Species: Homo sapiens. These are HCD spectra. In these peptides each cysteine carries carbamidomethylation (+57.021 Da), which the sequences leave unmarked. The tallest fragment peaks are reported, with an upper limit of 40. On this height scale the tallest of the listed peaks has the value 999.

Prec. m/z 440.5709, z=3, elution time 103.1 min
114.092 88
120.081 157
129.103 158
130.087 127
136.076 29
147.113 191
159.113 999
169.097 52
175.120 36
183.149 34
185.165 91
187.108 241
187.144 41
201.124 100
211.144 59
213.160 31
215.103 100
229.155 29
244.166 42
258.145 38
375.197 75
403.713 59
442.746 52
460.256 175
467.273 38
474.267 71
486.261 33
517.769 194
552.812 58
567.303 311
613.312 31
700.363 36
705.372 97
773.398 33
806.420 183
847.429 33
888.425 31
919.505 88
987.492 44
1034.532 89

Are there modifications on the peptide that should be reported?
No, nothing to report.

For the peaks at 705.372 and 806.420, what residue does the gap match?
The distance between the peaks is 101.048, which fits the residue mass of threonine (T), 101.048.

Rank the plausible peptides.
SVVDLTCRLEK, 99%

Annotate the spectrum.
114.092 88 unassigned
120.081 157 unassigned
129.103 158 y1-H2O
130.087 127 y1-NH3
136.076 29 unassigned
147.113 191 y1
159.113 999 a2
169.097 52 b2-H2O
175.120 36 unassigned
183.149 34 unassigned
185.165 91 unassigned
187.108 241 b2
187.144 41 unassigned
201.124 100 unassigned
211.144 59 unassigned
213.160 31 unassigned
215.103 100 internal VD
229.155 29 unassigned
244.166 42 unassigned
258.145 38 y2-H2O
375.197 75 unassigned
403.713 59 y6++
442.746 52 unassigned
460.256 175 y7++
467.273 38 unassigned
474.267 71 unassigned
486.261 33 unassigned
517.769 194 y8++
552.812 58 unassigned
567.303 311 y9++
613.312 31 unassigned
700.363 36 unassigned
705.372 97 y5
773.398 33 unassigned
806.420 183 y6
847.429 33 unassigned
888.425 31 unassigned
919.505 88 y7
987.492 44 unassigned
1034.532 89 y8

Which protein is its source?
Glyceraldehyde-3-phosphate dehydrogenase (GAPDH, P04406), residues 241 to 251.

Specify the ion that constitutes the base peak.
You are looking at a2 at m/z 159.113, which corresponds to the first 2 residues (SV), charge 1+, minus CO.

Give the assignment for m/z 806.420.
m/z 806.420: y6, the last 6 residues (TCRLEK), charge 1+.